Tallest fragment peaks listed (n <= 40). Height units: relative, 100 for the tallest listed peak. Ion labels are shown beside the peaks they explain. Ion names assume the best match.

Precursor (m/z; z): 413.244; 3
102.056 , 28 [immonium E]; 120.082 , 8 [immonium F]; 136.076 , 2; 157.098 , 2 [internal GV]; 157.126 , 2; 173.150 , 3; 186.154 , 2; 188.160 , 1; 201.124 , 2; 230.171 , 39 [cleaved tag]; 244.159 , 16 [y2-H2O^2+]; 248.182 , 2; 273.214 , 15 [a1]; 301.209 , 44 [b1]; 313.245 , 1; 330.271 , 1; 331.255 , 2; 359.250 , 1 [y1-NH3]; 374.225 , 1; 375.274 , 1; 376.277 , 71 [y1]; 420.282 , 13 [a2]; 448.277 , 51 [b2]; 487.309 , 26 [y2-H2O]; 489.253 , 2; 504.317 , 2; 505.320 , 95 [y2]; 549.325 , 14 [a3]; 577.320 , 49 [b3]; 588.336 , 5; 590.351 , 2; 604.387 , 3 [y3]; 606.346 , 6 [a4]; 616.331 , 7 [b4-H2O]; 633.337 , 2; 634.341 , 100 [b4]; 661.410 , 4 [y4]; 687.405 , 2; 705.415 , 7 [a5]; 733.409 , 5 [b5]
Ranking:
* (tmt)-AFEGVEK(tmt) - 0.99
Modified residues: a TMT 6/10/11-plex tag on the N-terminus and a TMT 6/10/11-plex tag on K7
Bonds covered: 6 of 6
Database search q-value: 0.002
Protein: Phasin (phaP1, Q0KBV4)
Taxon: Cupriavidus necator
Precursor neutral mass: 1236.710 Da
Order not fixed by the main ion series: none

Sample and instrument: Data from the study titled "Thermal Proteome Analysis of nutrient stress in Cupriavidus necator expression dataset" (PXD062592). Species of origin: Cupriavidus necator H16. Cells lysed in urea or heated over a 30–100 °C gradient then lysed; tryptic digestion, TMT-10plex labelling for thermal profiling; nano-LC C18, 300 min gradient; Q Exactive positive mode, top-12 DDA HCD; MaxQuant search. Experimental condition: strain: H16; material: cells. Digestion: trypsin. The data come from Q Exactive. Peaks come from MaxQuant's processed lists, in which most multiply charged fragments are given as 1+.